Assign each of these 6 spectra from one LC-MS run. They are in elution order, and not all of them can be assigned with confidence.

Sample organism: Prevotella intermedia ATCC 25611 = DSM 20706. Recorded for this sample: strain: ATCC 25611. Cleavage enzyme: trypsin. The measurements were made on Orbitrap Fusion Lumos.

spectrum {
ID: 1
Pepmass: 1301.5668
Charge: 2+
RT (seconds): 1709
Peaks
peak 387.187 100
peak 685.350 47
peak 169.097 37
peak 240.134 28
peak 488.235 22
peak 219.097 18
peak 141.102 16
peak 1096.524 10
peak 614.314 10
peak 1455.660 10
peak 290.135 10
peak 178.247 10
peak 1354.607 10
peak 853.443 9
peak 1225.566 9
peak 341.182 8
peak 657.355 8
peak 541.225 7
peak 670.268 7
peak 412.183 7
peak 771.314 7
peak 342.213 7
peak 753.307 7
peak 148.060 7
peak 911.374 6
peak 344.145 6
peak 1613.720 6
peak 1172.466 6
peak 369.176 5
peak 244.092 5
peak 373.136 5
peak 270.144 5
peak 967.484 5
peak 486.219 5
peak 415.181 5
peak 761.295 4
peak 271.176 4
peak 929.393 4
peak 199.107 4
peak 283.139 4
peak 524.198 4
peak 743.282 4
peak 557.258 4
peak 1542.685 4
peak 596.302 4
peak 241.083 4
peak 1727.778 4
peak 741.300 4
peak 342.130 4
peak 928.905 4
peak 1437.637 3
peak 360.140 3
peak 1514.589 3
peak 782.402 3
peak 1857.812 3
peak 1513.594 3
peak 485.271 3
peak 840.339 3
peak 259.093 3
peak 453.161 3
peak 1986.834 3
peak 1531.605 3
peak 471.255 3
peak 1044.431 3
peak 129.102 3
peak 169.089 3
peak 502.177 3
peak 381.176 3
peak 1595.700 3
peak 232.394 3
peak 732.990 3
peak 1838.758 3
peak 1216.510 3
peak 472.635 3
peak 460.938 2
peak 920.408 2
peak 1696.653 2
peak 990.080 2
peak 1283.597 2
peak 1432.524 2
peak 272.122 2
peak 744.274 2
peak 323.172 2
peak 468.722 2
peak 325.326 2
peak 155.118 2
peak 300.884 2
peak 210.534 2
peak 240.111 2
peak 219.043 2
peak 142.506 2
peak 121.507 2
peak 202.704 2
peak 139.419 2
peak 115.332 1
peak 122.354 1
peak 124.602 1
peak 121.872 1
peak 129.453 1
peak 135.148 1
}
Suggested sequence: KAAAE(me)EAPANEEETSANEEETPAAE - about even, 45%; else KAAAEE(me)APANEEETSANEEETPAAE - about even, 40%
Interpreted peaks under the best match: 387.187 = y4; 685.350 = b7; 169.097 = internal AP; 240.134 = internal APA; 488.235 = y5; 219.097 = y2; 141.102 = internal AP-CO; 1096.524 = b11; 614.314 = b6; 1455.660 = b14; 290.135 = y3; 1354.607 = b13; 853.443 = b9; 1225.566 = b12; 341.182 = internal TPAA; 657.355 = a7; 541.225 = internal PANEE; 670.268 = internal PANEEE; 412.183 = internal PANE; 342.213 = b4; 148.060 = y1; 344.145 = internal AE(me)E; 1613.720 = b16; 369.176 = y4-H2O; 244.092 = internal NE; 373.136 = internal NEE; 270.144 = internal TPA; 967.484 = b10; 415.181 = internal AAE(me)E; 271.176 = b3; 199.107 = internal TP; 283.139 = internal PAN; 1542.685 = b15; 596.302 = b6-H2O; 241.083 = internal EE-H2O; 1727.778 = b17; 342.130 = internal EET-H2O; 928.905 = b18^2; 1437.637 = b14-H2O; 360.140 = internal EET; 782.402 = b8; 485.271 = b5; 259.093 = internal EE; 502.177 = internal NEEE; 272.122 = y3-H2O

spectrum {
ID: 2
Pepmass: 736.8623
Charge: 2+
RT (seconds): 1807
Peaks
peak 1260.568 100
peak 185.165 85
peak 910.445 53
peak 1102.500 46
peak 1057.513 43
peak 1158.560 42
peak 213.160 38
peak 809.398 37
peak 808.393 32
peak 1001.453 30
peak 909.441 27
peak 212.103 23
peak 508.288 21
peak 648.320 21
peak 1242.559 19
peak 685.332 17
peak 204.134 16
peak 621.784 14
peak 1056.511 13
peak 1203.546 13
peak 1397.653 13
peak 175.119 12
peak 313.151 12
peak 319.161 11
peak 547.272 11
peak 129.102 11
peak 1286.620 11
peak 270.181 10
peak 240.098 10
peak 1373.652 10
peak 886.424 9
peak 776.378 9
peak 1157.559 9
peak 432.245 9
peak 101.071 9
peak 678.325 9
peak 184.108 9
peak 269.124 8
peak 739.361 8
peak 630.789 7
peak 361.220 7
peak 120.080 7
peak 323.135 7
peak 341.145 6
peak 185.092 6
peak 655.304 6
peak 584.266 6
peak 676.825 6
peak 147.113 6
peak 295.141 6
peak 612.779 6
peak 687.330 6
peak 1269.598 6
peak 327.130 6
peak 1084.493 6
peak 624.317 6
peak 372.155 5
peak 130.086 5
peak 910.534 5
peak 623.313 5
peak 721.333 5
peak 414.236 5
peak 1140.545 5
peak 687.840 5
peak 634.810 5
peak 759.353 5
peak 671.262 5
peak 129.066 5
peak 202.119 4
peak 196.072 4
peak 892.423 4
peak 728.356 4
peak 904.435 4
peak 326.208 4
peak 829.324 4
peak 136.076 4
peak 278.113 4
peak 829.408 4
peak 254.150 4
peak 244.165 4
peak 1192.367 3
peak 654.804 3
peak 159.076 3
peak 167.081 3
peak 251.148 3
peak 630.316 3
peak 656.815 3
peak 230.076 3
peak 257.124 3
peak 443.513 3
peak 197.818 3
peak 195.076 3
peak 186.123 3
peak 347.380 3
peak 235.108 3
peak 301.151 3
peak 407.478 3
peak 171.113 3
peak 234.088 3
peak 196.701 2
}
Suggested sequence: VLGTTD(-h2o)GAQTDLDGK - more likely than not, 80%
Interpreted peaks: 1260.568 = y13; 185.165 = a2; 1102.500 = y11; 213.160 = b2; 1001.453 = y10; 648.320 = y6; 1242.559 = y13-H2O; 204.134 = y2; 621.784 = y13-H2O^2; 1203.546 = y12; 319.161 = y3; 547.272 = y5; 129.102 = y1-H2O; 270.181 = b3; 1373.652 = y14; 886.424 = y9-H2O; 776.378 = y7; 432.245 = y4; 101.071 = Q immonium; 678.325 = y14-H2O^2; 630.789 = y13^2; 147.113 = y1; 687.330 = y14^2; 1269.598 = b13; 327.130 = internal TD(-h2o)GA; 1084.493 = y11-H2O; 130.086 = y1-NH3; 414.236 = y4-H2O; 759.353 = y7-NH3; 129.066 = internal GA; 728.356 = parent-NH3^2; 904.435 = y9; 829.408 = y8-H2O; 159.076 = internal GT; 257.124 = internal GAQ; 186.123 = y2-H2O; 301.151 = y3-H2O; 171.113 = internal LG

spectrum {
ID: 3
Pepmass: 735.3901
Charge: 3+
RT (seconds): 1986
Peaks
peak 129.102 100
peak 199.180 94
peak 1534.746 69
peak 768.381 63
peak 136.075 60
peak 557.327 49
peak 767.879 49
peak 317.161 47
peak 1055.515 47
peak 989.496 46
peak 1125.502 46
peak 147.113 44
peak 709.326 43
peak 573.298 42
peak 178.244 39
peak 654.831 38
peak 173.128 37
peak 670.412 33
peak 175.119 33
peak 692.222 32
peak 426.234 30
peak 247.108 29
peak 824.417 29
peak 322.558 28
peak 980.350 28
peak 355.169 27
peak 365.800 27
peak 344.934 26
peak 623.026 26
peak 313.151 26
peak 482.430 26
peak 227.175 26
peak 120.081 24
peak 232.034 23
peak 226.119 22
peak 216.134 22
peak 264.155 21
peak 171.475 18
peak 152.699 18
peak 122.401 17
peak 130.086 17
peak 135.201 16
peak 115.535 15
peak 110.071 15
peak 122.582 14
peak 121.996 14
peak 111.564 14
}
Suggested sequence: ILDSKIPEGPVAEKW(ox)TNYK - less likely, 35%
Interpreted peaks: 129.102 = y1-H2O; 199.180 = a2; 1534.746 = y13; 768.381 = y13^2 13C; 136.075 = Y immonium; 557.327 = b5; 767.879 = y13^2; 1055.515 = y8; 989.496 = y17^2; 147.113 = y1; 709.326 = y5-H2O; 654.831 = y11^2; 670.412 = b6; 824.417 = y14^2; 355.169 = y5-H2O^2; 227.175 = b2; 216.134 = internal SK; 130.086 = y1-NH3

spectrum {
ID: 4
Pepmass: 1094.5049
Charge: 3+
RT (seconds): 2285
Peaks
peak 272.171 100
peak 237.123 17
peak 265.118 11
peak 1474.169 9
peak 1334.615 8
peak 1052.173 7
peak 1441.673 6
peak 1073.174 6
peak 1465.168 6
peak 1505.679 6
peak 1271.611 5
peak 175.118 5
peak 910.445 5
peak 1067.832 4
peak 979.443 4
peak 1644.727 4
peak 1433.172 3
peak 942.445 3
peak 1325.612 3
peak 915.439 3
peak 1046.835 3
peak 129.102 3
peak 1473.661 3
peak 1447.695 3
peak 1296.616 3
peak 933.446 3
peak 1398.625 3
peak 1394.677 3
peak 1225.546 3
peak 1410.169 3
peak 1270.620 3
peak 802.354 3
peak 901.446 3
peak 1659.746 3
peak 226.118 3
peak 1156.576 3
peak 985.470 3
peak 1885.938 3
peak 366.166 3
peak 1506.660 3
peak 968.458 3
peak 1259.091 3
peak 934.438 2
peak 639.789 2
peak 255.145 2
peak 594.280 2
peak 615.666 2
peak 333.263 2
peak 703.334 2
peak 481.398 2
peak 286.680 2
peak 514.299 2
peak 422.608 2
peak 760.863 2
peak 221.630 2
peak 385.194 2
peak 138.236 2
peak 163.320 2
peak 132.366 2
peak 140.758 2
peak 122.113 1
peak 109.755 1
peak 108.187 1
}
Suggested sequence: TYTPQSFRDEVM(ox)GNKLNGTFIM(diox)AMNDPR - less likely, 30%; else TYTPQSFRDEVM(ox)GNKLNGTFIMAM(diox)NDPR - less likely, 10%
Interpreted peaks under the best match: 272.171 = y2; 237.123 = a2; 265.118 = b2; 1073.174 = parent-CH4SO^3; 1505.679 = b26^2; 175.118 = y1; 979.443 = y8; 942.445 = b16^2; 1325.612 = b23^2; 933.446 = b16-H2O^2; 1398.625 = y12; 1225.546 = b10; 1410.169 = y24^2; 226.118 = internal PQ; 366.166 = b3; 255.145 = y2-NH3

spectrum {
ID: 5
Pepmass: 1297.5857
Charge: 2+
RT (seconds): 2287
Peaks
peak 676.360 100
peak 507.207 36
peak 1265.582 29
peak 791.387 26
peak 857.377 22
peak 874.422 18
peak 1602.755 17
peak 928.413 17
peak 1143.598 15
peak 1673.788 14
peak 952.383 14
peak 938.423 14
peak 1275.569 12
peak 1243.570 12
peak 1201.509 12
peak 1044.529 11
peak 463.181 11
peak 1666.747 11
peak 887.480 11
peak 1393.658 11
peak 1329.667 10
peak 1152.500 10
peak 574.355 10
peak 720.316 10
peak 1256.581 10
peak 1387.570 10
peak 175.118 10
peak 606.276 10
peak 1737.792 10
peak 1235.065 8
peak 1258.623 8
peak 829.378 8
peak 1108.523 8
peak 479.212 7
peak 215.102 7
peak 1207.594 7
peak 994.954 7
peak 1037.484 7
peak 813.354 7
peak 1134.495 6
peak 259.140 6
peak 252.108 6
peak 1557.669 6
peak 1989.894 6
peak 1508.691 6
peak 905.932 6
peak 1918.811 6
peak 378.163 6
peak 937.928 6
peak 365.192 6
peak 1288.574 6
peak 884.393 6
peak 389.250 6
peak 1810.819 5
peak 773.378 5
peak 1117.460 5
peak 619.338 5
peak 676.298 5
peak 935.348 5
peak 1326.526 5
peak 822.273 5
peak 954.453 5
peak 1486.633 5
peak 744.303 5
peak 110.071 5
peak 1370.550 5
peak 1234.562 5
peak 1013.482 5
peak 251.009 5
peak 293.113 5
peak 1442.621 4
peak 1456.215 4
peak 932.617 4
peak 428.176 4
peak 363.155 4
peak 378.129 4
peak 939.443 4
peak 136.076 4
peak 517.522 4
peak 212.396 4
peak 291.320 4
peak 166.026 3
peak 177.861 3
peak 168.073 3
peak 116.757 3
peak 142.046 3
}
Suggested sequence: (+26)-ASYEVNHTGTDADVAVM(ox)DGTELTR - about even, 40%
Interpreted peaks: 676.360 = y6; 1265.582 = parent-CH4SO^2; 791.387 = y7; 874.422 = y8-CH4SO; 1602.755 = y16-CH4SO; 928.413 = b8; 1143.598 = y11-CH4SO; 938.423 = y8; 1201.509 = b11; 1044.529 = y10-CH4SO; 1666.747 = y16; 1393.658 = y13; 1329.667 = y13-CH4SO; 1387.570 = b13; 175.118 = y1; 1258.623 = y12-CH4SO; 1108.523 = y10; 479.212 = internal SYEV; 1207.594 = y11; 1037.484 = y9; 259.140 = y2-NH3; 1557.669 = b15; 1508.691 = y14; 1918.811 = b18; 1288.574 = parent-H2O^2; 884.393 = y17^2; 389.250 = y3; 773.378 = y7-H2O; 619.338 = y5; 1486.633 = b14; 110.071 = H immonium; 1370.550 = b13-NH3; 136.076 = Y immonium

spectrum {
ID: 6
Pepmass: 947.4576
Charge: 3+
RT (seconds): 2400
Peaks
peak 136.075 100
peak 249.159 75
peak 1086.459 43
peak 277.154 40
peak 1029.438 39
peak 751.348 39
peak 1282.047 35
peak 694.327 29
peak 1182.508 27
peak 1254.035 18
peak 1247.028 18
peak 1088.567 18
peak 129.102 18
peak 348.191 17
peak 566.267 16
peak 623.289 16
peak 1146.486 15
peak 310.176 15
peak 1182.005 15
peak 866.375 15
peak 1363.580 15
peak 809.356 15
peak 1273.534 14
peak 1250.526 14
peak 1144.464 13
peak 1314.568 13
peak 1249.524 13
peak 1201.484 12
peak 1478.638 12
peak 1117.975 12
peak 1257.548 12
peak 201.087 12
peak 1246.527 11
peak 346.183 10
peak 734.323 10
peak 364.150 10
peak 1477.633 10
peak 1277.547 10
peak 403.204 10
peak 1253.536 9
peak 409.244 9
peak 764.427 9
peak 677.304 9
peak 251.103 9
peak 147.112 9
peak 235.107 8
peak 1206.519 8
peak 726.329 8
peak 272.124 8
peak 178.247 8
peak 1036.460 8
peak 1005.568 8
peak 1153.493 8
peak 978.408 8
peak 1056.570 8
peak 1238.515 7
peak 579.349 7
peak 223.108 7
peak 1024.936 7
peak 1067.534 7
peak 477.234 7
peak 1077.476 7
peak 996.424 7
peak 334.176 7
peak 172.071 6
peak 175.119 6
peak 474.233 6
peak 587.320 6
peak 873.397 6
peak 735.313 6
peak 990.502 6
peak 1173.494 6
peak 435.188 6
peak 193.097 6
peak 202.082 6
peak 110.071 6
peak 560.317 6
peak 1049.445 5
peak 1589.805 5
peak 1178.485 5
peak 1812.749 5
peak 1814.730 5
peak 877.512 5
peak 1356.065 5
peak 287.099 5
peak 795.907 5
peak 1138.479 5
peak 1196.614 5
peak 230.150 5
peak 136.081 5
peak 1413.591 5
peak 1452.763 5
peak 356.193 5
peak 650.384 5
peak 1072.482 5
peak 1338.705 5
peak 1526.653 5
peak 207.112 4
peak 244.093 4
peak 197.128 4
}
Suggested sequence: YSNGDQPVYNIHNSM(ox)VQLNAGIVYK - almost certain, 99%
Interpreted peaks: 136.075 = Y immonium; 1088.567 = y19^2; 129.102 = y1-H2O; 310.176 = y2; 409.244 = y3; 764.427 = y7; 251.103 = b2; 147.112 = y1; 1005.568 = y9; 579.349 = y5; 223.108 = a2; 990.502 = y17^2; 110.071 = H immonium; 1589.805 = y14; 877.512 = y8; 1138.479 = b10; 1452.763 = y13; 650.384 = y6; 1338.705 = y12